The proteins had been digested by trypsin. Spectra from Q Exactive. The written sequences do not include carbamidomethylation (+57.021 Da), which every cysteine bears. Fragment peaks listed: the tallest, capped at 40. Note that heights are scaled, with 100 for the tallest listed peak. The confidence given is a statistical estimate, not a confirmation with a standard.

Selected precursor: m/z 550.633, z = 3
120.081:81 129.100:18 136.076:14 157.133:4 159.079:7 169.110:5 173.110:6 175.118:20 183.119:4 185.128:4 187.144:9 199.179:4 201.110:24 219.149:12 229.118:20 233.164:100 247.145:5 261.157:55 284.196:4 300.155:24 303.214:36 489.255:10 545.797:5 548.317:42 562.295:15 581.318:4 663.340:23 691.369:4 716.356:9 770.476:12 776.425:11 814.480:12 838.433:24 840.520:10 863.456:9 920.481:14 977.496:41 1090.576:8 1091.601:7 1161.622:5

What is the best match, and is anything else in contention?
LFVEALGGSITGSDKR (confidence 99%)

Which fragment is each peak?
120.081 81 imm F
129.100 18 unassigned
136.076 14 unassigned
157.133 4 int. AL-CO
159.079 7 unassigned
169.110 5 unassigned
173.110 6 unassigned
175.118 20 y1
183.119 4 unassigned
185.128 4 int. AL
187.144 9 unassigned
199.179 4 unassigned
201.110 24 y3-NH3++
219.149 12 int. FV-CO
229.118 20 int. VE
233.164 100 a2
247.145 5 int. FV
261.157 55 b2
284.196 4 unassigned
300.155 24 int. VEA
303.214 36 y2
489.255 10 y10++
545.797 5 y11++
548.317 42 unassigned
562.295 15 y5
581.318 4 y12++
663.340 23 y6
691.369 4 unassigned
716.356 9 unassigned
770.476 12 unassigned
776.425 11 y7
814.480 12 unassigned
838.433 24 unassigned
840.520 10 unassigned
863.456 9 y8
920.481 14 y9
977.496 41 y10
1090.576 8 y11
1091.601 7 unassigned
1161.622 5 y12

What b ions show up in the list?
b2.

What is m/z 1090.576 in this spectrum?
The ion y11 gives the peak at m/z 1090.576; it corresponds to the last 11 residues (LGGSITGSDKR), charge 1+.

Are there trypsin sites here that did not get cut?
1 in total, after K15.